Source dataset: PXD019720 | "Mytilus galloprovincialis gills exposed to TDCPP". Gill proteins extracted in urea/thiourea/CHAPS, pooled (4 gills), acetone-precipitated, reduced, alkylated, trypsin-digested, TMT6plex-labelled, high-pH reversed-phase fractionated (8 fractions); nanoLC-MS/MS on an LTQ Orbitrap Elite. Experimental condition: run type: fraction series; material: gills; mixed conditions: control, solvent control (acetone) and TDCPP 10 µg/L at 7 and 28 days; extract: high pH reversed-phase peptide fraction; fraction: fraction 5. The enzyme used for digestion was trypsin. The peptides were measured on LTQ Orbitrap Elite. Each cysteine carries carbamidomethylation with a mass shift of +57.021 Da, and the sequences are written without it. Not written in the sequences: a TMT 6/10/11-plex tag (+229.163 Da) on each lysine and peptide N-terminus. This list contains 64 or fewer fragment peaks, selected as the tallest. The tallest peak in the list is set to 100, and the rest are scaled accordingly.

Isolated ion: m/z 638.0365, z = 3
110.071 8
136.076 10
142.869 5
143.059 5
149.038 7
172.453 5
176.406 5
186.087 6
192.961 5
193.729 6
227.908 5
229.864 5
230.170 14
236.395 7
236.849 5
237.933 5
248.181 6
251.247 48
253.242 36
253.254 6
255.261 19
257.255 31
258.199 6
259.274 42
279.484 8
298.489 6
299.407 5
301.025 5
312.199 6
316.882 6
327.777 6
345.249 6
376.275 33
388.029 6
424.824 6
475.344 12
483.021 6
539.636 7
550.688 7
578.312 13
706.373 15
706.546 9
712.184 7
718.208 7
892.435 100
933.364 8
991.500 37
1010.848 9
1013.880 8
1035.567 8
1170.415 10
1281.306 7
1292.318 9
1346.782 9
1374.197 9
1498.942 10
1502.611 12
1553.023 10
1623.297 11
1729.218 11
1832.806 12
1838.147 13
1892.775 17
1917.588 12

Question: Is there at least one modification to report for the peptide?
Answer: No, there is none to report.

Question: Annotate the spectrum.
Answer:
376.275: y1+
475.344: y2+
578.312: b3+
706.373: b4+
892.435: b6+
991.500: b7+
136.076: immonium Y
230.170: cleaved tag

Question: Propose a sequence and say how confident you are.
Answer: QYGQADVLAVYVK
ID confidence: very strong, 99%
Next best: nothing close

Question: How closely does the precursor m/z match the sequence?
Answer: Theoretical m/z 638.0363; mass error +0.3 ppm.

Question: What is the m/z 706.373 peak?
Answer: The ion b4+ accounts for m/z 706.373: the first 4 residues (QYGQ), charge 1+.